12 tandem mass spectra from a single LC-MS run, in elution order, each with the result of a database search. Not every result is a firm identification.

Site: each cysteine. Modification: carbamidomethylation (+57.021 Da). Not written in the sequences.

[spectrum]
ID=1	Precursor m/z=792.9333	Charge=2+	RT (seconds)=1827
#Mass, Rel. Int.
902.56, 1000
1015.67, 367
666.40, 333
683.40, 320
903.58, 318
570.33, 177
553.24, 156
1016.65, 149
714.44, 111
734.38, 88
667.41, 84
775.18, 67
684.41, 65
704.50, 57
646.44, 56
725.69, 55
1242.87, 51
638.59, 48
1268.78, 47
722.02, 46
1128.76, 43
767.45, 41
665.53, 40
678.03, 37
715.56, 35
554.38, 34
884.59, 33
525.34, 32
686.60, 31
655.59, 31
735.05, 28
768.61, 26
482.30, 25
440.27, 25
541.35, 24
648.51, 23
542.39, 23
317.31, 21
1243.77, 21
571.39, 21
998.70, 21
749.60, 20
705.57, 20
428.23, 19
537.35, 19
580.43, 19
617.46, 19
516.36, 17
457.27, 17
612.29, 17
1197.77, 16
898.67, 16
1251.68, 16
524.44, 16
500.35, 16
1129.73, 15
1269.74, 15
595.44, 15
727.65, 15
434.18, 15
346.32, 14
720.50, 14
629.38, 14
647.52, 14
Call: AAAENIIPTSTGAAKAV (99%)
Formula: C68H117N19O24; Precursor error: +0.1 ppm; Protein's organism: Bacillus subtilis; Peptide ends: one end was not made by the enzyme
Fragment assignments:
y3 317.31
y6 516.36
y7 617.46
y8 704.50
y10 902.56
y11 1015.67
y12 1128.76
y13 1242.87
y15 2+ 722.02
b6 570.33
b7 683.40
b14 1268.78
b16 2+ 734.38
y10-H2O 884.59
y11-NH3 998.70
b5-NH3 440.27
b6-NH3 553.24
b7-H2O 665.53
b7-NH3 666.40
a7 655.59
b6-NH3 isotope 554.38
b6 isotope 571.39
b7-NH3 isotope 667.41
b7 isotope 684.41
y8 isotope 705.57
y10 isotope 903.58
y11 isotope 1016.65
y12 isotope 1129.73
y13 isotope 1243.77
b14 isotope 1269.74

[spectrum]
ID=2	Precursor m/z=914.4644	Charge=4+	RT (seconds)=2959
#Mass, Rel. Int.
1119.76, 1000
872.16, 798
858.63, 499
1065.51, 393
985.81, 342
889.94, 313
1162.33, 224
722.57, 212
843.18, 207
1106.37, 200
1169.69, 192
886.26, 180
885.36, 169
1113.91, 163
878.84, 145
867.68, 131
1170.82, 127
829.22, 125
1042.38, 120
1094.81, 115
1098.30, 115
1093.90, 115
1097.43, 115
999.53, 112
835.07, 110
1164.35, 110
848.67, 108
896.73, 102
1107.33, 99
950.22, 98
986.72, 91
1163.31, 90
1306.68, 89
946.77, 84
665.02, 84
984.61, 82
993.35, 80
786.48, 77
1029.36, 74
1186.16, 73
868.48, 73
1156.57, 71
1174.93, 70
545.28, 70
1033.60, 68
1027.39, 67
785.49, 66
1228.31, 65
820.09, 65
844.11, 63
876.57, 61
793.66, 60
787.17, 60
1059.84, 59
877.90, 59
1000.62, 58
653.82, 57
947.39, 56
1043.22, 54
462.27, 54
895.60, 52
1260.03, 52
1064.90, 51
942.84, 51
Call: VAKYNQLLRIEDQLAETAQ(deam)YHGINSFYNLNK (60%) or VAKYNQLLRIEDQLAETAQYHGINSFYNLNK isolated at M+1 (25%)
Either deamidation, or the instrument picked a heavier isotope.
Protein's organism: Bacillus subtilis
Fragment assignments for the leading candidate:
y7 885.36
y8 999.53
y10 1169.69
y11 1306.68
y11 2+ 653.82
y17 2+ 985.81
y18 2+ 1042.38
y20 2+ 1164.35
y26 3+ 1027.39
y27 3+ 1065.51
y28 3+ 1119.76
y30 3+ 1186.16
b4 462.27
b11 2+ 665.02
b12 2+ 722.57
b13 2+ 786.48
b14 2+ 843.18
b15 2+ 878.84
b18 2+ 1029.36
b19 2+ 1093.90
b22 3+ 848.67
y18-H2O 2+ 1033.60
y15 2+ or b23 3+ 886.26
b17-H2O 2+ or y25 3+ 984.61
y8 isotope 1000.62
y10 isotope 1170.82

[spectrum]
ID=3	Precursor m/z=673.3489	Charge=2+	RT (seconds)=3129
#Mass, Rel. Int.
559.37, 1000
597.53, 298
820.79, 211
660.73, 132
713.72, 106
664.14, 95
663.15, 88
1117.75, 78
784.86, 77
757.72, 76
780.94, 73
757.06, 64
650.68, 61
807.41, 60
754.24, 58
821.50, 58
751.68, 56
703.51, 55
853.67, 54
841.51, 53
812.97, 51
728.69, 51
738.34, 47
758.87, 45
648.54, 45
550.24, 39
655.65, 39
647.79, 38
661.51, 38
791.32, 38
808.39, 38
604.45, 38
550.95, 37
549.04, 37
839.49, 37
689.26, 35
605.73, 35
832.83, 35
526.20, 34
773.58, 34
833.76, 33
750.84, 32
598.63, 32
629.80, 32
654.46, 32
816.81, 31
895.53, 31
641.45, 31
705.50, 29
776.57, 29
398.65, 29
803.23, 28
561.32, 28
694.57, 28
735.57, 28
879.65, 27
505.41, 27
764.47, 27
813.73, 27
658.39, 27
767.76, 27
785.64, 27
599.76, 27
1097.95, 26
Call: LDPSIDSLMNKL (25%)
Fragment assignments:
y4 505.41
y6 705.50
y7 820.79
y10 1117.75
y10 2+ 559.37
b6 641.45
b7 728.69
b8 841.51
prec-H2O 2+ 664.14

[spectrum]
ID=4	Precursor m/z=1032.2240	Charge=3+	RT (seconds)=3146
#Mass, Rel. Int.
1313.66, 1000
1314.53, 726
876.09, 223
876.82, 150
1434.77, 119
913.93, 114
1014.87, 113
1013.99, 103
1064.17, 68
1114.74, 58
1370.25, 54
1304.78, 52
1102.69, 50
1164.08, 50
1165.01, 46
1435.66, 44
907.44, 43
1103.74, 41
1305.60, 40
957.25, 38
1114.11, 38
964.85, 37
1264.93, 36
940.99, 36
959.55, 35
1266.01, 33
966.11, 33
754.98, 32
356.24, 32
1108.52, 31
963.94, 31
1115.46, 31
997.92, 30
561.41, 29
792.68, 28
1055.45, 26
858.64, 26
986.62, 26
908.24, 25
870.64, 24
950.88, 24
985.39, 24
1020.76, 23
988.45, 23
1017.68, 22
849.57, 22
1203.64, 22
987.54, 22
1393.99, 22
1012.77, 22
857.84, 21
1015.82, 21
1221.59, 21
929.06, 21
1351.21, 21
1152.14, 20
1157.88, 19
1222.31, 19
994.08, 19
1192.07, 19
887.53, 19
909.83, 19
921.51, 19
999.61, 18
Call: LLEIPSDVTVTLNDNN(deam)TVAVKGPKGELTR (30%) or LLEIPSDVTVTLN(deam)DNNTVAVKGPKGELTR (30%) or LLEIPSDVTVTLNDN(deam)NTVAVKGPKGELTR (25%)
Positional isomers that this scan does not fully resolve.
Protein's organism: Bacillus subtilis
Fragment assignments for the leading candidate:
y17 2+ 907.44
y18 2+ 963.94
y19 2+ 1014.87
y20 2+ 1064.17
y21 2+ 1114.74
y22 2+ 1164.08
y23 2+ 1221.59
y25 2+ 1313.66
y25 3+ 876.09
y26 2+ 1370.25
y26 3+ 913.93
y27 2+ 1434.77
b3 356.24

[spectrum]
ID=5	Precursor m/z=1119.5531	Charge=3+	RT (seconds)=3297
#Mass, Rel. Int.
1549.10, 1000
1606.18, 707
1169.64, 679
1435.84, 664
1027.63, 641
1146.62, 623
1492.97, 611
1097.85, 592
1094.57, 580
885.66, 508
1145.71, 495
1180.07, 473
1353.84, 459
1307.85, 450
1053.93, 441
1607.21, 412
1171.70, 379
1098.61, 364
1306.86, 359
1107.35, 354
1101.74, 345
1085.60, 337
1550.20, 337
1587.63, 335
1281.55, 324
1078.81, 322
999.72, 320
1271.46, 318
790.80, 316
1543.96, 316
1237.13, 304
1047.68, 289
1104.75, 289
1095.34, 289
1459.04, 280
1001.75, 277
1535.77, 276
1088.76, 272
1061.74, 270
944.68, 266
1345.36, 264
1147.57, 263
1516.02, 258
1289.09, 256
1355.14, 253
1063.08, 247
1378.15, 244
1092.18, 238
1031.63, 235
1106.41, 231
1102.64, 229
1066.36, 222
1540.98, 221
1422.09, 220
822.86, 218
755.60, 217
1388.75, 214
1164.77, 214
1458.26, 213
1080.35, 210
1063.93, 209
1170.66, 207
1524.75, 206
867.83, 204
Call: YN(deam)QLLRIEDQLAETAQYHGINSFYNLNK (35%) or YNQ(deam)LLRIEDQLAETAQYHGINSFYNLNK (30%) or YNQLLRIEDQ(deam)LAETAQYHGINSFYNLNK (10%) or YNQLLRIEDQLAETAQ(deam)YHGINSFYNLNK (5%)
Positional isomers that this scan does not fully resolve.
Protein's organism: Bacillus subtilis
Fragment assignments for the leading candidate:
y8 999.72
y10 1169.64
y11 1306.86
y19 2+ 1106.41
b8 1031.63
b9 1146.62
b16 2+ 944.68
b18 2+ 1094.57
b20 2+ 1180.07
b23 2+ 1353.84
b26 2+ 1549.10
b27 2+ 1606.18
y15 2+ or y7 885.66
b9 isotope 1147.57
y10 isotope 1170.66

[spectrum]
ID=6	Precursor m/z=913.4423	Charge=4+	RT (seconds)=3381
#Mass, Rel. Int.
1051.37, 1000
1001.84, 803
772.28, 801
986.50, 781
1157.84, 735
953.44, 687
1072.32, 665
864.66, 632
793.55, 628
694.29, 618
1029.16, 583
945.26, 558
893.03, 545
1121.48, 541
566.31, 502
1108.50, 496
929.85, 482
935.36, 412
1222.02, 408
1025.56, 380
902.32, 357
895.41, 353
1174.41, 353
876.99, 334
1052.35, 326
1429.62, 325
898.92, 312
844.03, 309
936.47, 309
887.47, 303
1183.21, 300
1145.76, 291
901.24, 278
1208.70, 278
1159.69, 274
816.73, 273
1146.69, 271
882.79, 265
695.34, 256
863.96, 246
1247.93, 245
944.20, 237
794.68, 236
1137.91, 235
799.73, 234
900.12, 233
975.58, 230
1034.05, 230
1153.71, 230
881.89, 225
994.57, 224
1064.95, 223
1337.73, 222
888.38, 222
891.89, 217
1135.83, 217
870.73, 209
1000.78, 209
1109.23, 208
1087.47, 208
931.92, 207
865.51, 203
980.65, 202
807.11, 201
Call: RLAYEINDFRDGFYQ(deam)IVNVQSDAAAVQEFDR (50%) or RLAYEINDFRDGFYQIVN(deam)VQSDAAAVQEFDR (20%) or RLAYEIN(deam)DFRDGFYQIVNVQSDAAAVQEFDR (10%) or RLAYEINDFRDGFYQIVNVQ(deam)SDAAAVQEFDR (10%)
Positional isomers that this scan does not fully resolve.
Protein's organism: Bacillus subtilis
Fragment assignments for the leading candidate:
y4 566.31
y5 694.29
y6 793.55
y7 864.66
y8 935.36
y10 1121.48
y11 1208.70
y16 2+ 881.89
y23 3+ 893.03
b8 975.58
b13 2+ 799.73
b16 2+ 1001.84
b17 2+ 1051.37
b18 2+ 1108.50
b20 2+ 1222.02
b25 2+ 1429.62
b28 3+ 1072.32
b30 3+ or y30-H2O 3+ 1159.69
y5 isotope 695.34
y6 isotope 794.68
y7 isotope 865.51
y8 isotope 936.47

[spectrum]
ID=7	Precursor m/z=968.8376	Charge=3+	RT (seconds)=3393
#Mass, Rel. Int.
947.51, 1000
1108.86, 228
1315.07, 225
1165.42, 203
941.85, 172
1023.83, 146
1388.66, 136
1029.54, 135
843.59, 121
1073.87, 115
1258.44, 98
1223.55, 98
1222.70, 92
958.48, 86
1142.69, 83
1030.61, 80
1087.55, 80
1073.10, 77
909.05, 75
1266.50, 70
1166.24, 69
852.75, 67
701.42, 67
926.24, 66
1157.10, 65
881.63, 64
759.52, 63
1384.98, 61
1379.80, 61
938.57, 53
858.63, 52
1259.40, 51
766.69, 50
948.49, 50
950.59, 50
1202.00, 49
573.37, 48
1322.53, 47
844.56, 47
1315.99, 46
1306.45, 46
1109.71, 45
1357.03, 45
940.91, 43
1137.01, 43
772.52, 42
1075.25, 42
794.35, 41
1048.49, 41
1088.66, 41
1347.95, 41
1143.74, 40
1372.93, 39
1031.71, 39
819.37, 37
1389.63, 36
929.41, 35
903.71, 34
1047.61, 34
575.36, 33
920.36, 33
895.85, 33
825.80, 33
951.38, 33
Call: KM(ox)LADLAVNDLTAFNQ(deam)LADAAKAQLNK (30%) or KM(ox)LADLAVN(deam)DLTAFNQLADAAKAQLNK (25%) or KM(ox)LADLAVNDLTAFN(deam)QLADAAKAQLNK (25%) or KM(ox)LADLAVNDLTAFNQLADAAKAQLNK isolated at M+1 (10%)
Protein's organism: Bacillus subtilis
Fragment assignments for the leading candidate:
y5 573.37
y6 701.42
y7 772.52
y8 843.59
y9 958.48
y10 1029.54
y11 1142.69
y19 2+ 1023.83
y20 2+ 1073.87
y21 2+ 1108.86
y22 2+ 1165.42
y23 2+ 1223.55
y24 2+ 1258.44
y25 2+ 1315.07
y26 2+ 1388.66
b5 575.36
b7 759.52
b10 1087.55
b17 2+ 938.57
y8 isotope 844.56
y10 isotope 1030.61
b10 isotope 1088.66
y11 isotope 1143.74

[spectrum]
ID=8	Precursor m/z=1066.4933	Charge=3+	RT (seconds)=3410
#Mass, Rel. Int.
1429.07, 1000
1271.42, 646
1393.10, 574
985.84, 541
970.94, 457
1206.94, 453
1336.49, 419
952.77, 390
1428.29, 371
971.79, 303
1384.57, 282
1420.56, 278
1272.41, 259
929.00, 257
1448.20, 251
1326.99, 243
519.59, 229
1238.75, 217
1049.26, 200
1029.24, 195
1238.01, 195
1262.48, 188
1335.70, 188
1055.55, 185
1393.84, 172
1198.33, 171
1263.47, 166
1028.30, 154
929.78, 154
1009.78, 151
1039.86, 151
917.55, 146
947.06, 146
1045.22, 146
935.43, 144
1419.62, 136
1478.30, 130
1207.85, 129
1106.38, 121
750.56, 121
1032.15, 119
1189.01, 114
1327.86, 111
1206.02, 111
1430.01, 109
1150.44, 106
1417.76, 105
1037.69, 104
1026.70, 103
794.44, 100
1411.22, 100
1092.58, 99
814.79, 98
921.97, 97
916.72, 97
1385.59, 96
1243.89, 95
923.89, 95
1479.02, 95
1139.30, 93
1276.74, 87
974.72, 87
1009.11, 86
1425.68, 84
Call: NEVANEENNQDALQ(deam)KLFSDIATRYEER (30%)
Fragment assignments:
y8 1037.69
y12 2+ 750.56
y13 2+ 814.79
y15 2+ 935.43
y16 2+ 970.94
y18 2+ 1092.58
y20 2+ 1206.94
y21 2+ 1271.42
y22 2+ 1335.70
y23 2+ 1393.10
y23 3+ 929.00
y24 2+ 1428.29
y24 3+ 952.77
y25 3+ 985.84

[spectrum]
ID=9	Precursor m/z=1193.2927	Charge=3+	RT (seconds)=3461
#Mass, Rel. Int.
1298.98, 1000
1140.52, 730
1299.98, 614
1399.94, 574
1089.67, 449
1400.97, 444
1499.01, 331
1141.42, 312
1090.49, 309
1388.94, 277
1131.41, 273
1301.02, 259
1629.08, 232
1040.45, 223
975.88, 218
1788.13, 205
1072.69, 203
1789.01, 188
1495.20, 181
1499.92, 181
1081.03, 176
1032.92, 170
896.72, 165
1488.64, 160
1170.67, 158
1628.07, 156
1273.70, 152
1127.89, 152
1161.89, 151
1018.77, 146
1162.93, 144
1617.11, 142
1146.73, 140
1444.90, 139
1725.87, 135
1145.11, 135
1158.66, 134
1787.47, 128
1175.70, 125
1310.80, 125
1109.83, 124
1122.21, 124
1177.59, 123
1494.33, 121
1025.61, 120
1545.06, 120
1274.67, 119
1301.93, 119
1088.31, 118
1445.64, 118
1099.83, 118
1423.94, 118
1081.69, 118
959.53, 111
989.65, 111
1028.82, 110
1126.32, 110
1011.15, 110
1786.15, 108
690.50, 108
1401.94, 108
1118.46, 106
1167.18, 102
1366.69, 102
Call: KEYAVVNLDKLN(deam)GFAEGTEVTPELLLETGVISK (65%) or KEYAVVN(deam)LDKLNGFAEGTEVTPELLLETGVISK (10%)
Positional isomers that this scan does not fully resolve.
Fragment assignments for the leading candidate:
y9 959.53
y10 1072.69
y12 1298.98
y13 1399.94
y14 1499.01
y15 1628.07
y17 1786.15
y27 2+ 1444.90
y28 2+ 1494.33
y32 2+ 1725.87
b6 690.50
b12 1388.94
b21 2+ 1140.52
b11 or y24 2+ 1273.70
y12 isotope 1299.98
y13 isotope 1400.97
y14 isotope 1499.92

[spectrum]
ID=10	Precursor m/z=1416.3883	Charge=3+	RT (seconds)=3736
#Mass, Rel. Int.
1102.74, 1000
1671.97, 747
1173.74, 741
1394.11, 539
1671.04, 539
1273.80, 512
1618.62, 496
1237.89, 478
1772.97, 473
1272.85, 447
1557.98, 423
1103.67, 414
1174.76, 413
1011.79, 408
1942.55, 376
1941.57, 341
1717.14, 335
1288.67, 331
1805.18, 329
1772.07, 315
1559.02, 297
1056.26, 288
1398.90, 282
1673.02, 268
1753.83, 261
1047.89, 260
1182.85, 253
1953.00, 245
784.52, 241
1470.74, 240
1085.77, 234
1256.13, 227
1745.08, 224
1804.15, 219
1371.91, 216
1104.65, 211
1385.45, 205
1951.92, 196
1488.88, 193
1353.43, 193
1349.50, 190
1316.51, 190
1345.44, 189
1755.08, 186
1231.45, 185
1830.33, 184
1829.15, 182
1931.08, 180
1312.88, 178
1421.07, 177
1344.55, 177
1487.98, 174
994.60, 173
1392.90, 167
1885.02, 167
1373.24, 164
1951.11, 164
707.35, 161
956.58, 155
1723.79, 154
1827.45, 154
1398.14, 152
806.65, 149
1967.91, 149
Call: RAVEQAELN(deam)GLNDFLTGPN(deam)AIAFSTEDVVAPAKVLNDFAK (50%) or RAVEQAELNGLNDFLTGPN(deam)AIAFSTEDVVAPAKVLNDFAK isolated at M+1 (20%) or RAVEQAELNGLN(deam)DFLTGPN(deam)AIAFSTEDVVAPAKVLNDFAK (10%)
Fragment assignments for the leading candidate:
y6 707.35
y7 806.65
y10 1102.74
y11 1173.74
y12 1272.85
y13 1371.91
y16 1717.14
y17 1804.15
y18 1951.11
y19 2+ 1011.79
y25 2+ 1288.67
y26 2+ 1345.44
y31 2+ 1618.62
b7 784.52
b11 1182.85
b15 1671.97
b16 1772.97
b35 2+ 1827.45
y10-NH3 1085.77
b9-H2O 994.60
y11 isotope 1174.76
b15 isotope 1673.02
y18 isotope 1951.92

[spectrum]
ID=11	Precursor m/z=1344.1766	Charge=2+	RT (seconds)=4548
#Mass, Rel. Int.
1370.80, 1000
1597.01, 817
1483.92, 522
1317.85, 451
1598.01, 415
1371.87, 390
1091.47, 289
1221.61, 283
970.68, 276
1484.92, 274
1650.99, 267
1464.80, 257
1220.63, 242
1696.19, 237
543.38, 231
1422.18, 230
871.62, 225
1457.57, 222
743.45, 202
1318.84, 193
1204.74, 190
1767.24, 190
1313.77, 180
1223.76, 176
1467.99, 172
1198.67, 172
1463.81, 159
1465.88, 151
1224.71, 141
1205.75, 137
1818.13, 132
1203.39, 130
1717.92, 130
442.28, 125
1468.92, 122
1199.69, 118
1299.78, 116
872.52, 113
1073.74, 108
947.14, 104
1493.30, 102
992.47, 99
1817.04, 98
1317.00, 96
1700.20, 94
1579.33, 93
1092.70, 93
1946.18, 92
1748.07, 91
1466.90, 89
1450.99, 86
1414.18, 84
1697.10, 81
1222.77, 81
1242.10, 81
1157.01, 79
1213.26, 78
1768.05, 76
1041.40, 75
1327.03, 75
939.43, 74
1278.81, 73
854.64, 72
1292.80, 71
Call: N(deam)FIGDEPFAVLLGDDIVQAETPGLR (90%)
Formula: C121H187N29O40; Precursor error: -3.9 ppm; Protein's organism: Bacillus subtilis
Fragment assignments:
y4 442.28
y5 543.38
y7 743.45
y8 871.62
y9 970.68
y11 1198.67
y12 1313.77
y13 1370.80
y14 1483.92
y15 1597.01
y16 1696.19
y17 1767.24
y22 2+ 1157.01
y23 2+ 1213.26
b9 992.47
b11 1204.74
b12 1317.85
b16 1717.92
b17 1817.04
y8-NH3 854.64
b10-H2O 1073.74
b12-H2O 1299.78
y8 isotope 872.52
y11 isotope 1199.69
b11 isotope 1205.75
b12 isotope 1318.84
y13 isotope 1371.87
y14 isotope 1484.92
y15 isotope 1598.01
y16 isotope 1697.10
y17 isotope 1768.05
b17 isotope 1818.13

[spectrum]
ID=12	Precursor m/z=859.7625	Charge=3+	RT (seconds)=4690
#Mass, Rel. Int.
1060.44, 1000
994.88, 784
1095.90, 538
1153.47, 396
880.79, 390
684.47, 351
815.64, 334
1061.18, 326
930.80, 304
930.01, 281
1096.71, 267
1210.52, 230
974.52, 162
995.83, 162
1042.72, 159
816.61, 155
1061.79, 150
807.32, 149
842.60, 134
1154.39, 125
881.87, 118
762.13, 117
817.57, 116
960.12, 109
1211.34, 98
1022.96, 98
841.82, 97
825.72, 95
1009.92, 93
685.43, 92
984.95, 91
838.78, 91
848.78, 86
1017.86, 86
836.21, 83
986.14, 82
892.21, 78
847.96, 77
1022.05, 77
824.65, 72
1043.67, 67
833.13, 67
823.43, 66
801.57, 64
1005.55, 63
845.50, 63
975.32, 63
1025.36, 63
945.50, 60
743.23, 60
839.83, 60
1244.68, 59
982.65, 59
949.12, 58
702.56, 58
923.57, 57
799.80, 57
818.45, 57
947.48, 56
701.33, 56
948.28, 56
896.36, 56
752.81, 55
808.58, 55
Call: TGNDAMEVFEQ(deam)ALKNIMPVLEVK (50%) or TGNDAMEVFEQALKN(deam)IMPVLEVK (45%)
Positional isomers that this scan does not fully resolve.
Protein's organism: Bacillus subtilis
Fragment assignments for the leading candidate:
y6 684.47
y7 815.64
y9 1042.72
y15 2+ 880.79
y16 2+ 930.01
y17 2+ 994.88
y18 2+ 1060.44
y19 2+ 1095.90
y20 2+ 1153.47
y21 2+ 1210.52
b15 2+ 825.72
y14 2+ or y21 3+ 807.32
y6 isotope 685.43
y7 isotope 816.61
y9 isotope 1043.67

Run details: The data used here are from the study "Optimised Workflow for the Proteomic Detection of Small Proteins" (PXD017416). Source organism: Bacillus subtilis subsp. subtilis str. 168. Enzyme: trypsin. Precursor fragmentation: CID. Fragments were measured at unit resolution, so match them within 0.5 m/z.